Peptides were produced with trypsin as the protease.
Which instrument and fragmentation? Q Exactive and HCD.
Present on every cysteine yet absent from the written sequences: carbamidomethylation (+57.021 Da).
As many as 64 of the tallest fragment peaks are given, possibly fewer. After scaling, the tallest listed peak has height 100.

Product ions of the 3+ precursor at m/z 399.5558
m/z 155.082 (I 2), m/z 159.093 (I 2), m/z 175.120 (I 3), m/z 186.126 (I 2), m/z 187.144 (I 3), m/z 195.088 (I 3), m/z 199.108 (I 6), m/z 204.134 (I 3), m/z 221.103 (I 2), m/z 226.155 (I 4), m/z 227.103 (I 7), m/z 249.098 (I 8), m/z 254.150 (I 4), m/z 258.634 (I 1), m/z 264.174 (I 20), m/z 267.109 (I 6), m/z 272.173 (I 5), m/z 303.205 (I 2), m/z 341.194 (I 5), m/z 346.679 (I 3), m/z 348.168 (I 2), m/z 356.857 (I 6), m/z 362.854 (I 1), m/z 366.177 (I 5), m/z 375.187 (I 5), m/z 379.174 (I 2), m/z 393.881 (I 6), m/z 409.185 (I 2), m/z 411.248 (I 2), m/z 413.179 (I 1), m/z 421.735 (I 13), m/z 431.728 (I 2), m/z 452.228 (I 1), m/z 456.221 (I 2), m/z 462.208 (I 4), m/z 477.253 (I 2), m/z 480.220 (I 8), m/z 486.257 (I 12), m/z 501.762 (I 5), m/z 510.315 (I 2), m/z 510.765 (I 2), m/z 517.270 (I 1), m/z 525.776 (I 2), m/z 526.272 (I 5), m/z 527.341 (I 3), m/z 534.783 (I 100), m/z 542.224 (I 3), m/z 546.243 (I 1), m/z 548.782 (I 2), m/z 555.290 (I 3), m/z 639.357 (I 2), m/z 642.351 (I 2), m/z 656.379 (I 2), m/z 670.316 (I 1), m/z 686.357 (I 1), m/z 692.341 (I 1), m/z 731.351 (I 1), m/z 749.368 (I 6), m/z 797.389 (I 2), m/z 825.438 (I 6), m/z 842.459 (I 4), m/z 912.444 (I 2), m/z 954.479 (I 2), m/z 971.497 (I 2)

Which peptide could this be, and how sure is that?
- KPEWEVRPR (confidence 0.99)

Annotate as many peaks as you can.
175.12 → y1
272.17 → y2
527.34 → y4
264.17 → y4++
656.38 → y5
842.46 → y6
421.74 → y6++
971.50 → y7
486.26 → y7++
534.78 → y8++
356.86 → y8+++
226.16 → b2
670.32 → b5
411.25 → y3-NH3
510.32 → y4-NH3
639.36 → y5-NH3
825.44 → y6-NH3
954.48 → y7-NH3
477.25 → y7-H2O++
525.78 → y8-H2O++
526.27 → y8-NH3++
393.88 → precursor-NH3+++
199.11 → internal-PE-CO
227.10 → internal-PE
413.18 → internal-PEW
542.22 → internal-PEWE
797.39 → internal-PEWEVR
159.09 → imm(W)